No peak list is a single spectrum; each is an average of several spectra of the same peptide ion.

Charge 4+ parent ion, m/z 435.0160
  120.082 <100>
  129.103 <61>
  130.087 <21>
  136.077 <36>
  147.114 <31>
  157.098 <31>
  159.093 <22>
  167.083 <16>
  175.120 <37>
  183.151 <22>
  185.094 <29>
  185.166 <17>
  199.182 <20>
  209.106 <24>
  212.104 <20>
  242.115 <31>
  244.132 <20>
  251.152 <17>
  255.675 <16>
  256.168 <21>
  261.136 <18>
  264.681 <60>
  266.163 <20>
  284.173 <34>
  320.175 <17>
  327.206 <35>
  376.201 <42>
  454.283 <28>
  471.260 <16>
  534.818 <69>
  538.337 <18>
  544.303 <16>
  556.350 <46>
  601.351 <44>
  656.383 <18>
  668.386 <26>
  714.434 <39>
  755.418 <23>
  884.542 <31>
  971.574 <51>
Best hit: LKNTVLPSGLLFVAHK (firm)
Formula: C82H137N21O20 | Calculated monoisotopic mass: 1736.0349 Da | Backbone bonds with an ion: 9 of 15 | Source protein: Putative hydrolase YuaR (yuaR, P34211) | Taxon: Escherichia coli
Peaks accounted for:
  120.082 <100> = immonium F
  129.103 <61> = y1-H2O
  130.087 <21> = y1-NH3
  136.077 <36> = none
  147.114 <31> = y1
  157.098 <31> = int PS-CO
  159.093 <22> = none
  167.083 <16> = int PS-H2O
  175.120 <37> = none
  183.151 <22> = none
  185.094 <29> = int PS
  185.166 <17> = none
  199.182 <20> = none
  209.106 <24> = int AH
  212.104 <20> = none
  242.115 <31> = int PSG
  244.132 <20> = none
  251.152 <17> = none
  255.675 <16> = none
  256.168 <21> = none
  261.136 <18> = none
  264.681 <60> = none
  266.163 <20> = y2-H2O
  284.173 <34> = y2
  320.175 <17> = none
  327.206 <35> = none
  376.201 <42> = none
  454.283 <28> = y4
  471.260 <16> = none
  534.818 <69> = y10 2+
  538.337 <18> = b5-H2O
  544.303 <16> = none
  556.350 <46> = b5
  601.351 <44> = y5
  656.383 <18> = none
  668.386 <26> = none
  714.434 <39> = y6
  755.418 <23> = none
  884.542 <31> = y8
  971.574 <51> = y9

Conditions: Species of origin: Escherichia coli. Peptide fragmentation: HCD.